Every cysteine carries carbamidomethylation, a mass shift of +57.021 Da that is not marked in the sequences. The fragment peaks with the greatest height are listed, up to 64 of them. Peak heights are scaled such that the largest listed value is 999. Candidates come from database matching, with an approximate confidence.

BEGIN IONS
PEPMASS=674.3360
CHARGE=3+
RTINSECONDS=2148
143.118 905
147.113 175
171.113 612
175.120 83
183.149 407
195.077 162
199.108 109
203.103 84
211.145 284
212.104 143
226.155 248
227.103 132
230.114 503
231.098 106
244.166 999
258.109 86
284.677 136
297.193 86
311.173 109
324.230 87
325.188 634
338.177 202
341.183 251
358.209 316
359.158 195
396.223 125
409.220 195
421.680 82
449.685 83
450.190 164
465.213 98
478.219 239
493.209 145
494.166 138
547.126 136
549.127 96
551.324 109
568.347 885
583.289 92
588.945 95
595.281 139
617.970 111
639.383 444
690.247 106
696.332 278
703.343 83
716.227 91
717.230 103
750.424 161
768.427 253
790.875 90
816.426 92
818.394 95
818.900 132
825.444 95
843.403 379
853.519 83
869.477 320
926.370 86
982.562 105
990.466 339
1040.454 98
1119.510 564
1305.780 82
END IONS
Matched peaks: 147.11: y1 +K, 244.17: y2 +P, 358.21: y3 +N, 568.35: y5 +PL, 284.68: y5²⁺, 639.38: y6 +A, 768.43: y7 +E, 869.48: y8 +T, 982.56: y9 +L, 1305.78: y12 +PIL, 171.11: b2 +VA, 716.23: b6, 226.16: y2-H2O, 341.18: y3-NH3, 551.32: y5-NH3, 143.12: a2, 183.15: internal PI-CO, 199.11: internal PE-CO, 203.10: internal TE-CO, 211.15: internal PI, 212.10: internal NP, 227.10: internal PE, 231.10: internal TE, 324.23: internal PIL, 325.19: internal PLN, 396.22: internal APLN
Proposed sequence: VAPEEHPILLTEAPLNPK with an iron(III) ion in place of three protons (+52.911 Da) (unlocalised) (high)
Observed mass: 2019.986 Da

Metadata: Protease: trypsin. The instrument used was Q Exactive HF.